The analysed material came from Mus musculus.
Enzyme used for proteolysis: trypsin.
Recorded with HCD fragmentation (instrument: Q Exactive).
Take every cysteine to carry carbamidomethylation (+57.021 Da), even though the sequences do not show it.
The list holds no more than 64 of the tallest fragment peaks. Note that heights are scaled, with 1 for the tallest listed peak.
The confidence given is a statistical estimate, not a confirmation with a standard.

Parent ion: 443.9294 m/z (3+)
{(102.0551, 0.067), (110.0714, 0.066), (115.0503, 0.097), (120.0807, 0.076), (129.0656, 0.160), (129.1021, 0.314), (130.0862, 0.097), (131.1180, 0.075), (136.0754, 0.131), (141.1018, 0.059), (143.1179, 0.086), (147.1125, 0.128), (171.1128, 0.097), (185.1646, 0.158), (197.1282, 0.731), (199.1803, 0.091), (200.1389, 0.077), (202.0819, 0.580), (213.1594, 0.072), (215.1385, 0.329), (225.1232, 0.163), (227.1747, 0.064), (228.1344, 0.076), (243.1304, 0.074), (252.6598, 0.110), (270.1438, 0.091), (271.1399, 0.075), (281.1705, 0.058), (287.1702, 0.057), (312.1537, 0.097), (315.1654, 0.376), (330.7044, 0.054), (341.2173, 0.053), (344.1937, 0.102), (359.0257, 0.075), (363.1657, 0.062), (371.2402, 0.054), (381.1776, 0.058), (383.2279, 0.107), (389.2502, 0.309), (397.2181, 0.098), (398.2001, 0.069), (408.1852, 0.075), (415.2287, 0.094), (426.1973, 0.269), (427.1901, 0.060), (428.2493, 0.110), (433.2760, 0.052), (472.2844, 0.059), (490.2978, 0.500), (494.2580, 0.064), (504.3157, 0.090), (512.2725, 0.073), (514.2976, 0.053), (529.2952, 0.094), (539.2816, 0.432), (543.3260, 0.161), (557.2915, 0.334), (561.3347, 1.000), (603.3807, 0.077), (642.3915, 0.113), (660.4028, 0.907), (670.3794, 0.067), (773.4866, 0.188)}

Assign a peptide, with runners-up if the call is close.
EISNLLVATK[GG]K
Estimated probability: 0.99

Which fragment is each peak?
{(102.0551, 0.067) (a1), (110.0714, 0.066) (unassigned), (115.0503, 0.097) (unassigned), (120.0807, 0.076) (unassigned), (129.0656, 0.160) (unassigned), (129.1021, 0.314) (y1-H2O), (130.0862, 0.097) (y1-NH3), (131.1180, 0.075) (unassigned), (136.0754, 0.131) (unassigned), (141.1018, 0.059) (unassigned), (143.1179, 0.086) (internal-VA-CO), (147.1125, 0.128) (y1), (171.1128, 0.097) (internal-VA), (185.1646, 0.158) (internal-LV-CO), (197.1282, 0.731) (unassigned), (199.1803, 0.091) (internal-LL-CO), (200.1389, 0.077) (internal-NL-CO), (202.0819, 0.580) (internal-SN), (213.1594, 0.072) (internal-LV), (215.1385, 0.329) (a2), (225.1232, 0.163) (b2-H2O), (227.1747, 0.064) (internal-LL), (228.1344, 0.076) (internal-NL), (243.1304, 0.074) (b2), (252.6598, 0.110) (unassigned), (270.1438, 0.091) (unassigned), (271.1399, 0.075) (unassigned), (281.1705, 0.058) (y4^2), (287.1702, 0.057) (unassigned), (312.1537, 0.097) (b3-H2O), (315.1654, 0.376) (internal-ISN), (330.7044, 0.054) (y5^2), (341.2173, 0.053) (internal-NLL), (344.1937, 0.102) (internal-TK[GG]), (359.0257, 0.075) (unassigned), (363.1657, 0.062) (unassigned), (371.2402, 0.054) (y2-H2O), (381.1776, 0.058) (unassigned), (383.2279, 0.107) (unassigned), (389.2502, 0.309) (y2), (397.2181, 0.098) (internal-ATK[GG]-H2O), (398.2001, 0.069) (unassigned), (408.1852, 0.075) (unassigned), (415.2287, 0.094) (internal-ATK[GG]), (426.1973, 0.269) (b4-H2O), (427.1901, 0.060) (unassigned), (428.2493, 0.110) (internal-ISNL), (433.2760, 0.052) (unassigned), (472.2844, 0.059) (y3-H2O), (490.2978, 0.500) (y3), (494.2580, 0.064) (unassigned), (504.3157, 0.090) (unassigned), (512.2725, 0.073) (unassigned), (514.2976, 0.053) (internal-VATK[GG]), (529.2952, 0.094) (a5), (539.2816, 0.432) (b5-H2O), (543.3260, 0.161) (y4-H2O), (557.2915, 0.334) (b5), (561.3347, 1.000) (y4), (603.3807, 0.077) (unassigned), (642.3915, 0.113) (y5-H2O), (660.4028, 0.907) (y5), (670.3794, 0.067) (b6), (773.4866, 0.188) (y6)}

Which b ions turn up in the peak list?
b2, b5 and b6.

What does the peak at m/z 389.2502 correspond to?
m/z 389.2502 corresponds to y2, i.e. the last 2 residues (KK), charge 1+.